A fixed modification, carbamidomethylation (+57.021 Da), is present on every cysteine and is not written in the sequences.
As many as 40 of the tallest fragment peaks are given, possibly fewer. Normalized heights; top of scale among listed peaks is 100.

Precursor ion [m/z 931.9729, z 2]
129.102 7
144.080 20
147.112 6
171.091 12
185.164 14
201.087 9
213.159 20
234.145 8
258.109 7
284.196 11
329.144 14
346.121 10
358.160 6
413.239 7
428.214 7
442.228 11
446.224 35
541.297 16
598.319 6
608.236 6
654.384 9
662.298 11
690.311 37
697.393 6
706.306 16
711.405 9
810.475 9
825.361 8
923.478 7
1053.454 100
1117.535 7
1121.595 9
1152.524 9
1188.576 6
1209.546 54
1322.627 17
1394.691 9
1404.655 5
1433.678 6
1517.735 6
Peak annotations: y1+ at 147.112, y2+ at 234.145, y4+ at 446.224, y6+ at 662.298, y7+ at 825.361, y9+ at 1053.454, y10+ at 1152.524, y11+ at 1209.546, y12+ at 1322.627, b2+ at 213.159, b3+ at 284.196, b4+ at 413.239, b5+ at 541.297, b6+ at 654.384, b7+ at 711.405, b8+ at 810.475, y1-H2O+ at 129.102, y4-H2O+ at 428.214, a2+ at 185.164, int AE at 201.087, int EQ at 258.109, int AEQ at 329.144, int LAEQ at 442.228, int PMYSE at 608.236
Possible peptides:
1) VLAEQIGVPMYSEPDSK (confidence 0.90)
PTMs: none
Chemical formula: C82H131N19O28S
Monoisotopic mass: 1861.9132 Da
Precursor mass error: +9.7 ppm
Explained intensity: 71%
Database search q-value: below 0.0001
Protein match: Signal recognition particle protein (ffh, A0A4Q5HGU5)
Organism: Bacteroides intestinalis
Measured neutral mass: 1861.931 Da
Order not shown by the fragments: V1-L2, P9-M10, S12-E13, P14-D15

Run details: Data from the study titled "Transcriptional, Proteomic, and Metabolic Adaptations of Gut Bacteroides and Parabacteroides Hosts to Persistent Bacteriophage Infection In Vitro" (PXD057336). Digestion was done with trypsin. Fragmentation by HCD; spectra measured on Orbitrap Exploris 480.